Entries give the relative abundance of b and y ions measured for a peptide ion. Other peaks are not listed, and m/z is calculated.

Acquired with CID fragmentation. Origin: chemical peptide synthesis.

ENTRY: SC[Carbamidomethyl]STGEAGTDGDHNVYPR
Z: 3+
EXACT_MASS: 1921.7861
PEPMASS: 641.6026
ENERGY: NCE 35
# ProductMz rel_int Annotation
218.121 1 y3++
248.070 94 b2
267.655 1 y4++
272.172 9 y2
335.102 18 b3
393.206 8 y6++
435.235 18 y3
436.150 10 b4
450.720 3 y7++
479.230 42 y8++
493.171 3 b5
534.303 4 y4
536.744 12 y9++
587.268 20 y10++
615.779 105 y11++
622.214 12 b6
648.346 7 y5
651.297 78 y12++
693.251 9 b7
695.252 1 b14++
715.818 62 y13++
744.329 182 y14++
744.786 77 b15++
750.272 1 b8
794.853 165 y15++
826.318 2 b16++
838.369 1000 y16++
851.320 2 b9
900.432 1 y7
918.384 3 y17++
957.454 9 y8
966.347 10 b10
1023.368 1 b11
1072.481 3 y9
1138.395 2 b12
1173.528 1 y10
1230.550 1 y11
1301.587 1 y12

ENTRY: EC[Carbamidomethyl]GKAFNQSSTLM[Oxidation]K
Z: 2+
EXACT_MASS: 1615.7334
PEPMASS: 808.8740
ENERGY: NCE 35
# ProductMz rel_int Annotation
290.081 55 b2
294.148 127 y2
347.102 20 b3
404.176 23 b7++
407.232 75 y3
468.206 10 b8++
475.197 63 b4
508.280 154 y4
536.261 7 y9++
546.234 118 b5
555.238 23 b10++
571.779 24 y10++
595.312 189 y5
605.761 25 b11++
635.827 122 y11++
662.304 48 b12++
664.337 461 y12++
682.344 328 y6
693.302 172 b6
735.821 219 b13++
744.353 1000 y13++
807.345 6 b7
924.445 543 y8
935.404 73 b8
1022.436 56 b9
1071.514 550 y9
1109.468 38 b10
1142.551 839 y10
1210.516 47 b11
1270.646 65 y11
1323.600 143 b12
1327.667 59 y12
1470.635 71 b13

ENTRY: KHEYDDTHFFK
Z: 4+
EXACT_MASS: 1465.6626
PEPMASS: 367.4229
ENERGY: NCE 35
# ProductMz rel_int Annotation
147.113 28 y1
193.441 3 y4+++
198.106 7 b3++
221.128 25 y3++
225.103 2 b5+++
227.124 8 y5+++
263.445 5 b6+++
265.466 20 y6+++
266.161 17 b2
279.637 15 b4++
289.658 45 y4++
294.181 37 y2
297.128 6 b7+++
303.808 15 y7+++
337.151 126 b5++
340.182 1000 y5++
342.814 57 b8+++
358.163 69 y8+++
391.837 5 b9+++
394.664 250 b6++
395.204 218 b3
397.695 181 y6++
401.177 19 y9+++
440.860 5 b10+++
441.250 198 y3
445.188 7 b7++
446.863 97 y10+++
455.209 250 y7++
513.717 14 b8++
536.740 62 y8++
558.267 6 b4
578.309 31 y4
587.252 16 b9++
601.262 9 y9++
669.791 1 y10++
673.294 2 b5
679.356 4 y5
788.321 1 b6
794.383 3 y6
909.410 1 y7